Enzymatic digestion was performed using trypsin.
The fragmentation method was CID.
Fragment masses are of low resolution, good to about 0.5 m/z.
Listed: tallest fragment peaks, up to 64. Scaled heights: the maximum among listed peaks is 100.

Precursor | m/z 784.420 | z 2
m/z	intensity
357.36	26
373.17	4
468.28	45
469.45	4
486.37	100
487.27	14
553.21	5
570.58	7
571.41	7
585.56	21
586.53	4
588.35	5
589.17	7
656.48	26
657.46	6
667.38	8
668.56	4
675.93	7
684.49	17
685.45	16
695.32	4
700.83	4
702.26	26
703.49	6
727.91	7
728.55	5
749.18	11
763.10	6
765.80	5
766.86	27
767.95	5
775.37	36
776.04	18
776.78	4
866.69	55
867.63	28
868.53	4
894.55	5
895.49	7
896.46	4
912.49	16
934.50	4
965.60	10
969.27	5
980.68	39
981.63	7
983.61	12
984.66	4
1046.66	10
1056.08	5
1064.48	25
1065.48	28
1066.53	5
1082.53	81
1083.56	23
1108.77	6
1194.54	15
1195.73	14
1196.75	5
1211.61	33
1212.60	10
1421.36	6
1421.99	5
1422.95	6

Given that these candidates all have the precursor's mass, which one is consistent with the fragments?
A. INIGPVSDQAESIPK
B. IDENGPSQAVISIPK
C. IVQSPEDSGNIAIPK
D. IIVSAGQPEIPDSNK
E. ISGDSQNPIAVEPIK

Best fit: E

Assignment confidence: 99%
Peaks accounted for: 486.37: y4, 1082.53: b11, 866.69: y8, 980.68: y9, 775.37: prec-18(2+), 1211.61: b12, 867.63: y8 iso1, 702.26: b7, 357.36: y3, 656.48: y6, 1083.56: b11 iso1, 585.56: y5, 684.49: y13(2+) or b7-18, 912.49: b9, 1195.73: y11, 487.27: y4 iso1, 983.61: b10, 965.60: b10-18, 1212.60: b12 iso1, 895.49: b9-17, 727.91: y14(2+), 981.63: y9 iso1, 657.46: y6 iso1, 1108.77: y10, 894.55: b9-18, 588.35: b6, 1196.75: y11 iso1, 896.46: b9-17 iso1, 373.17: b4, 984.66: b10 iso1, 586.53: y5 iso1